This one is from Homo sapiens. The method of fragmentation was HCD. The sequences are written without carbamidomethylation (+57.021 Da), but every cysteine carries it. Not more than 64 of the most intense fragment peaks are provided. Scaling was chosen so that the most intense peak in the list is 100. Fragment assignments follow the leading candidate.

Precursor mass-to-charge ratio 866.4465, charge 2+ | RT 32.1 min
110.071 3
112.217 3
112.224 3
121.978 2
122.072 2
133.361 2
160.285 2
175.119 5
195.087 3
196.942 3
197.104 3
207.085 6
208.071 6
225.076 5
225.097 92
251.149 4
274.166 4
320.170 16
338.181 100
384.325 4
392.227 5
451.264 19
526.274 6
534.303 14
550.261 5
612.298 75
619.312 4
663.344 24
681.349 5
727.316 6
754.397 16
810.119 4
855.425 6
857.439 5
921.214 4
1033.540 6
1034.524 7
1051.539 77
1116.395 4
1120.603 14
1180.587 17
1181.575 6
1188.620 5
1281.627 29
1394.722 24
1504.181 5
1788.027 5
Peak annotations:
  338.181 b3+
  225.097 b2+
  1051.539 y8+
  612.298 y4+
  1281.627 y10+
  663.344 b6-H2O+
  1394.722 y11+
  451.264 b4+
  1180.587 y9+
  320.170 b3-H2O+
  754.397 y12++
  1120.603 b10+
  534.303 b5-H2O+
  1034.524 y8-NH3+
  1033.540 y8-H2O+
  207.085 b2-H2O+
  727.316 y5+
  855.425 y6+
  526.274 y8++
  175.119 y1+
  681.349 b6+
  857.439 parent-H2O++
  251.149 int HL
  197.104 a2+
  110.071 imm H
Shortlist: {"SHLLTEPVKDHNWR": "confident, 99%"}
Elemental formula: C77H118N24O22 | Calculated mass: 1730.8853 Da | Error: -3.9 ppm | Share of listed intensity explained: 87% | Backbone bonds with an ion: 9 of 13 | Species: Homo sapiens